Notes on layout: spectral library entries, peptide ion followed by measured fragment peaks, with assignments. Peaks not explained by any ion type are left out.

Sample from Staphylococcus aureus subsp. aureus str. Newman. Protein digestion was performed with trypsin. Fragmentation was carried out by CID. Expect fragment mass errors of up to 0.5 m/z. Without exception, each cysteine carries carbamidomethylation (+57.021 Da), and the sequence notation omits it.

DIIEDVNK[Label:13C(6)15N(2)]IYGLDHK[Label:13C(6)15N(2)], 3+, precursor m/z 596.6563
201.05;94(a2+) 229.06;46(b2+) 292.17;26(y2+) 468.31;26(b8++) 520.68;162(y13+++) 558.58;21(y14+++) 577.36;80(y5+) 578.34;20(y5+ 13C)
650.54;22(y11-H2O++) 659.28;98(y11++) 714.85;55(y12-H2O++) 723.96;386(y12++) 740.43;145(y6+) 741.36;22(y6+ 13C) 771.64;232(y13-H2O++) 780.52;999(y13++)
828.24;49(y14-H2O++) 935.57;58(b8+) 936.57;16(b8+ 13C) 1048.62;31(b9+) 1049.72;11(b9+ 13C) 1268.74;34(b11+)
P(correct): 0.99

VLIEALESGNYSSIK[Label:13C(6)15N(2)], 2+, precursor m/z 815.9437
442.40;199(y4+) 526.40;268(b5+) 605.39;126(y5+) 639.48;403(b6+) 719.48;219(y6+) 768.53;560(b7+) 769.61;301(b7+ 13C) 776.52;852(y7+)
863.57;999(y8+) 974.62;194(y9-H2O+) 992.59;901(y9+) 1105.72;462(y10+) 1158.72;138(y11-H2O+) 1176.77;263(y11+) 1189.78;262(b11+) 1305.82;303(y12+)
P(correct): 0.99